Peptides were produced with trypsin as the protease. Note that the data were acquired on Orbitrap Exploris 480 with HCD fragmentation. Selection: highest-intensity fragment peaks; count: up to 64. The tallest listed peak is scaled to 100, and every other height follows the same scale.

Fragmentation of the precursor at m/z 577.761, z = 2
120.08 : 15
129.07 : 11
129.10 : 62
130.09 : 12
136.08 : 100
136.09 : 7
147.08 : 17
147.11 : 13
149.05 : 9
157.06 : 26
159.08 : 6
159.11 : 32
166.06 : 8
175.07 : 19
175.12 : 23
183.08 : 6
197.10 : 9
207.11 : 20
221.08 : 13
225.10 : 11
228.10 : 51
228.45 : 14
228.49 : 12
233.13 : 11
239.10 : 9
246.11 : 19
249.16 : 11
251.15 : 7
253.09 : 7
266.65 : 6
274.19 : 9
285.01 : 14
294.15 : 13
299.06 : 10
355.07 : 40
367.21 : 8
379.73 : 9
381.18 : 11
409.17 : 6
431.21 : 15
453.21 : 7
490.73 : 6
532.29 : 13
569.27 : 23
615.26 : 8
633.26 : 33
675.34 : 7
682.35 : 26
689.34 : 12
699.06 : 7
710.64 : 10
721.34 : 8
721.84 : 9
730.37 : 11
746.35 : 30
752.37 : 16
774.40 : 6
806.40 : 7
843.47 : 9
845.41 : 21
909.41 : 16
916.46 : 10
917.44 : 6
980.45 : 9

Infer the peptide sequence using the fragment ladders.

Precursor: m/z 577.761; charge: 2+; neutral mass: 1153.507 Da.

y series from the C-terminal end, starting value H2O + H+ (19.018):
y1 147.11: +128.09 = K
y2 294.15: +147.04 = M(+15.99)
y3 431.21: +137.06 = H
y5 633.26: +202.05 = a gap, perhaps D + S
y6 746.35: +113.09 = L/I
y7 909.41: +163.06 = Y
y8 980.45: +71.04 = A
MH+ exceeds the last y ion by 174.06, corresponding to a gap, perhaps A + C, or S + S

b-ion series, N-terminus onward, starting at 1.007 (a proton):
b2 175.07: +174.06 = a gap, perhaps A + C, or S + S
b3 246.11: +71.04 = A
b4 409.17: +163.06 = Y

Sequence with mass gaps: [174.06]AYL[202.05]HM[Oxidation]K. Each L may be isoleucine.

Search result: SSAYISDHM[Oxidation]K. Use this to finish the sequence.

174.06 Da is SS, whose residues add up to 174.064.
202.05 Da is SD, whose residues add up to 202.059.
Peptide mass: 1153.507 Da (calculated).

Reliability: confident
Marked peaks: 129.10 [y1-H2O], 130.09 [y1-NH3], 136.08 [Imm-Y], 147.08 [a2], 147.11 [y1], 157.06 [b2-H2O], 175.07 [b2], 228.10 [b3-H2O], 246.11 [b3], 294.15 [y2], 367.21 [y3-CH4SO], 381.18 [a4], 409.17 [b4], 431.21 [y3], 453.21 [internal ISDH], 490.73 [y8²⁺], 569.27 [y5-CH4SO], 615.26 [y5-H2O], 633.26 [y5], 682.35 [y6-CH4SO], 746.35 [y6], 845.41 [y7-CH4SO], 909.41 [y7], 980.45 [y8]